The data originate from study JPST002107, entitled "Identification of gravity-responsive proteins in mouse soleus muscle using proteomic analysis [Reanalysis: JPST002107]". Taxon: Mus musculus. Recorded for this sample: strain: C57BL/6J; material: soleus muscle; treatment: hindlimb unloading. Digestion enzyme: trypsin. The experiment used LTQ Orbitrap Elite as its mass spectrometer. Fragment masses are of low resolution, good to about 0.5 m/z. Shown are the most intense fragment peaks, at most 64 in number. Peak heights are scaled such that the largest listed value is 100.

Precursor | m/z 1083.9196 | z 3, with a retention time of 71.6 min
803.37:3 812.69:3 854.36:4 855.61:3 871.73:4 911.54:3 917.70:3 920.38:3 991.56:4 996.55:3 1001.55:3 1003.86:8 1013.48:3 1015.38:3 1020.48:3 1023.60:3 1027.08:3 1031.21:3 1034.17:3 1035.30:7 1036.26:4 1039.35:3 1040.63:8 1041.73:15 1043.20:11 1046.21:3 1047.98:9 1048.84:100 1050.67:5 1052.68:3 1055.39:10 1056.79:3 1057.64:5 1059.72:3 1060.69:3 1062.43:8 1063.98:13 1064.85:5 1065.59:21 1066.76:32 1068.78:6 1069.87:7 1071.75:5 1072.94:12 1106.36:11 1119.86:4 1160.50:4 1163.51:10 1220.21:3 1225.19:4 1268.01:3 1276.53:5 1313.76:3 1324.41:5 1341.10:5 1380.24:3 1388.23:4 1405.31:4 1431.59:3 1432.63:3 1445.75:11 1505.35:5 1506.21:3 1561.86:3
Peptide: KIAEQELLDASERVQLLH(cam)TQNTSLINTK
How sure: very low, 35%
Also possible: -
Peak labels: b9 = 1040.63, y20^2+ = 1163.51, y11 = 1313.76